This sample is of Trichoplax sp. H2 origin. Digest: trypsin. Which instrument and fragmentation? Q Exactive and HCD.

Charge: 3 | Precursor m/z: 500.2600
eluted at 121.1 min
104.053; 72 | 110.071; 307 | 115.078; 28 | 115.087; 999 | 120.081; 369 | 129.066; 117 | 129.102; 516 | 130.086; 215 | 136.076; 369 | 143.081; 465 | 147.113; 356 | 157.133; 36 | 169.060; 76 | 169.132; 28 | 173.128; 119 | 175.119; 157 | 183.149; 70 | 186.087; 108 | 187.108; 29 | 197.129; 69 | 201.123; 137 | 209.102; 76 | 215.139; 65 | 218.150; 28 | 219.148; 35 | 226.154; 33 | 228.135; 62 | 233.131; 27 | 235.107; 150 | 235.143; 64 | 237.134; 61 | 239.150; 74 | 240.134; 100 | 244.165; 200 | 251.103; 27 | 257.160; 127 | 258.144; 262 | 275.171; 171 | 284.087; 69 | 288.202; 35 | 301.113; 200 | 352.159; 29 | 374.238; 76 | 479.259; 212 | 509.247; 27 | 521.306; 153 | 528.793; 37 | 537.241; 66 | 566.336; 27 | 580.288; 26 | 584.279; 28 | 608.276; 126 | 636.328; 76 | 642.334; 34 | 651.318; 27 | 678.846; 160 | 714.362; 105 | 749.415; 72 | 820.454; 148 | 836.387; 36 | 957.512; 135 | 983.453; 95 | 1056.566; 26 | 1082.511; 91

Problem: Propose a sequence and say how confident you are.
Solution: AAGQDVHAIDFVQK 0.99

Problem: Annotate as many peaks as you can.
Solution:
* 110.071 = imm. H
* 115.087 = a2
* 120.081 = imm. F
* 129.066 = int AG
* 129.102 = y1-H2O
* 130.086 = y1-NH3
* 143.081 = b2
* 147.113 = y1
* 186.087 = int GQ
* 209.102 = int HA
* 228.135 = int VQ
* 237.134 = int VH
* 257.160 = y2-H2O
* 258.144 = y2-NH3
* 275.171 = y2
* 301.113 = int GQD
* 352.159 = int DVH
* 374.238 = y3
* 479.259 = y8^2+
* 521.306 = y4
* 528.793 = y9^2+
* 636.328 = y5
* 678.846 = y12^2+
* 714.362 = y13^2+
* 749.415 = y6
* 820.454 = y7
* 957.512 = y8

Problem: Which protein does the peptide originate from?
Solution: Clu domain-containing protein (TRIADDRAFT_28748, B3S4I9, Trichoplax adhaerens), residues 384 to 397.

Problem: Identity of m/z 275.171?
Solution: m/z 275.171 is due to y2, that is, the last 2 residues (QK), charge 1+.

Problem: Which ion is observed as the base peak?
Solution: Assignment for m/z 115.087: a2, i.e. the first 2 residues (AA), charge 1+, minus CO.